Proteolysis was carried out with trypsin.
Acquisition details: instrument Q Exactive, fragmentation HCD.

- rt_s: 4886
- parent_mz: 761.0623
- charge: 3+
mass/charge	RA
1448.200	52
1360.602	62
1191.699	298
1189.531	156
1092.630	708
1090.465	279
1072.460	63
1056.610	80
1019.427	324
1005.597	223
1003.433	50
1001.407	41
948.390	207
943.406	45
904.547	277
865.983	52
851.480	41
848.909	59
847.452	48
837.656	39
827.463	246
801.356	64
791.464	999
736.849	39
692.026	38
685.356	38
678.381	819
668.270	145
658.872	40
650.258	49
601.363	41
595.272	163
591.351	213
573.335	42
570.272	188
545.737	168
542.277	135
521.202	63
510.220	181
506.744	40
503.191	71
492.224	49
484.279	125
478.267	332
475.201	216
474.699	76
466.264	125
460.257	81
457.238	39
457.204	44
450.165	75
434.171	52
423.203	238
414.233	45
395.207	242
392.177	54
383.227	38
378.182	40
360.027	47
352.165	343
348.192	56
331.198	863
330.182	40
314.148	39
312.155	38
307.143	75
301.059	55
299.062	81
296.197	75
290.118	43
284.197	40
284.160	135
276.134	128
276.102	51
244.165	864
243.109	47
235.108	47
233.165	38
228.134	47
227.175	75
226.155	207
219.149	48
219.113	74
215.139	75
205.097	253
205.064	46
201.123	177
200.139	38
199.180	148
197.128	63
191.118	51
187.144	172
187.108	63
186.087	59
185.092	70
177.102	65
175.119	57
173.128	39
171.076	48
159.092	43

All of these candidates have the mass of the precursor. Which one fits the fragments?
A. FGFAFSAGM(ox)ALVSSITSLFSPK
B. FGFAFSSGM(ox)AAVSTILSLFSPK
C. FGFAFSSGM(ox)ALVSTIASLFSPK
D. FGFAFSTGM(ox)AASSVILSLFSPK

Answer: B
Matching the b and y ions to the spectrum gives 10 for A, 19 for B, 12 for C and 11 for D.

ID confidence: near certain, 99%
Identified fragments: 173.128 = int(LS-CO), 177.102 = a2, 185.092 = int(SP), 187.108 = int(VS), 187.144 = int(TI-CO), 191.118 = int(FA-CO), 197.128 = int(TI-H2O), 199.180 = int(IL-CO), 201.123 = int(LS), 205.064 = int(GM(ox)), 205.097 = b2, 215.139 = int(TI), 219.113 = int(FA), 226.155 = y2-H2O, 227.175 = int(IL), 235.108 = int(FS), 244.165 = y2, 276.102 = int(GM(ox)A), 276.134 = int(GFA), 290.118 = int(M(ox)AA), 330.182 = int(SLF-H2O), 331.198 = y3, 348.192 = int(SLF), 352.165 = b3, 395.207 = a4, 423.203 = b4, 460.257 = y4-H2O, 478.267 = y4, 542.277 = a5, 570.272 = b5, 573.335 = y5-H2O, 591.351 = y5, 658.872 = y13-NH3^2, 678.381 = y6, 791.464 = y7, 801.356 = b8, 847.452 = y17-H2O^2, 904.547 = y8, 948.390 = b9, 1005.597 = y9, 1019.427 = b10, 1072.460 = b11-H2O, 1090.465 = b11, 1092.630 = y10, 1189.531 = b12, 1191.699 = y11